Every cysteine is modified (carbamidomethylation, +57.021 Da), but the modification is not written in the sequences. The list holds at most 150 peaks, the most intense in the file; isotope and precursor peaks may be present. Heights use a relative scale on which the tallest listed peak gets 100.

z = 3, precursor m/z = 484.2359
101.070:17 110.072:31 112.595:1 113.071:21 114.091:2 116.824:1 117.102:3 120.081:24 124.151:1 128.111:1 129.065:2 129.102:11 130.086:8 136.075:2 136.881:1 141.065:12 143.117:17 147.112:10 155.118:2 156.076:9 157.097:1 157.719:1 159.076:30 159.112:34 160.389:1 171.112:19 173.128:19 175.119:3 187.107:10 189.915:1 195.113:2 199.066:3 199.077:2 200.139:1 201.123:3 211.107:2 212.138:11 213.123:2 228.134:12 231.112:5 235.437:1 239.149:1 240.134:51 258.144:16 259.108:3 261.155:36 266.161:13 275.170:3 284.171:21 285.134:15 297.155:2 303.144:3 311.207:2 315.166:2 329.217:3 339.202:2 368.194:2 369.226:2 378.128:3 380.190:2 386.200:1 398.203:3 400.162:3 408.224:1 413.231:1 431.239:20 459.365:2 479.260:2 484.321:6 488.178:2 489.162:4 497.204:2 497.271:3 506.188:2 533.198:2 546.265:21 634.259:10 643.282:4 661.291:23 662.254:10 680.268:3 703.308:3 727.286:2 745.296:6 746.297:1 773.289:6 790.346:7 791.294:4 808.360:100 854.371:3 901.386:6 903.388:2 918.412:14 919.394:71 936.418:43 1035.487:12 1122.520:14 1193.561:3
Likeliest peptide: GTVASVQFDDFHK 0.99
PTMs: none; Monoisotopic mass: 1449.6888 Da; Precursor error: -2.0 ppm; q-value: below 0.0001; Order not fixed by the main ion series: G1-T2
Ion assignments: 101.070 [Imm-Q], 110.072 [Imm-H], 120.081 [Imm-F], 129.102 [y1-H2O+], 130.086 [y1-NH3+], 141.065 [b2-H2O+], 143.117 [internal VA-CO], 147.112 [y1+], 159.076 [b2+], 159.112 [internal SV-CO], 171.112 [internal VA], 173.128 [internal TV-CO], 187.107 [internal SV], 200.139 [internal VQ-CO], 201.123 [internal TV], 228.134 [internal VQ], 240.134 [b3-H2O+], 258.144 [b3+], 266.161 [y2-H2O+], 284.171 [y2+], 285.134 [internal FH], 297.155 [internal SVQ-H2O], 315.166 [internal SVQ], 378.128 [internal FDD], 386.200 [internal ASVQ], 398.203 [b5-H2O+], 400.162 [internal DFH], 413.231 [y3-H2O+], 431.239 [y3+], 497.271 [b6-H2O+], 506.188 [internal QFDD], 546.265 [y4+], 643.282 [y5-H2O+], 661.291 [y5+], 790.346 [y6-H2O+], 808.360 [y6+], 918.412 [y7-H2O+], 919.394 [y7-NH3+], 936.418 [y7+], 1035.487 [y8+], 1122.520 [y9+], 1193.561 [y10+]

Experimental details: Source species: Schistosoma mansoni. The sample: material: esophageal fragment of adult worm; time: adult, 45 days after mouse infection. Digested with trypsin. Mass spectrometer used: Q Exactive HF.